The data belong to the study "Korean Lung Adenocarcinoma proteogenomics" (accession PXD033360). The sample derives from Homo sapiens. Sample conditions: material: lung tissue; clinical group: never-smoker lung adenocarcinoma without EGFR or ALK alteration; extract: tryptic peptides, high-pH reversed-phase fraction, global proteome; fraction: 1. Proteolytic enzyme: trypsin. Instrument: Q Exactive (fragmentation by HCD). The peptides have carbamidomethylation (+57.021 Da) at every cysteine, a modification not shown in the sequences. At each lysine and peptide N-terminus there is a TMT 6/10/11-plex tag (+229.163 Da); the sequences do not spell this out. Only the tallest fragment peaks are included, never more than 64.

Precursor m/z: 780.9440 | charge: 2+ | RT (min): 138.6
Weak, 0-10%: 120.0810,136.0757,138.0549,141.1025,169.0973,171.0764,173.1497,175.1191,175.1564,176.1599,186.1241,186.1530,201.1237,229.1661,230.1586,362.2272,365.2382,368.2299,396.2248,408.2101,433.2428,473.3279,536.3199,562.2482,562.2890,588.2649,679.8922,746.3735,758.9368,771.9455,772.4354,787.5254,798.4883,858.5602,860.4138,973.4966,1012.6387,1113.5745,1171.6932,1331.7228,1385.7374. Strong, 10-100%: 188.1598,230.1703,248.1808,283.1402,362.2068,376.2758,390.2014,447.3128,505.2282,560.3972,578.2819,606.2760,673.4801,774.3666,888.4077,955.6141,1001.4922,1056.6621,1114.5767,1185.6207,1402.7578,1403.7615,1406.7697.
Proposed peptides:
- CDTPANLLAK, secure, 99%
PTMs: only the fixed ones
Molecular formula: C62[13C]8H119N15[15N]2O20S
Precursor mass error: -0.8 ppm
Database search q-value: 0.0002
Protein's organism: Homo sapiens
Peak assignments: int. PA-CO 141.10, int. PA 169.10, tag ion 230.17, int. PAN 283.14, a1 362.21, y1 376.28, b1 390.20, int. PANL 396.22, y2 447.31, b2 505.23, y3 560.40, a3 578.28, b3-H2O 588.26, b3 606.28, y4 673.48, a5 746.37, parent-H2O++ 771.95, parent-NH3++ 772.44, b5 774.37, y5 787.53, y6 858.56, a6 860.41, b6 888.41, y7 955.61, a7 973.50, b7 1001.49, y8 1056.66, b8 1114.58, y9 1171.69, b9 1185.62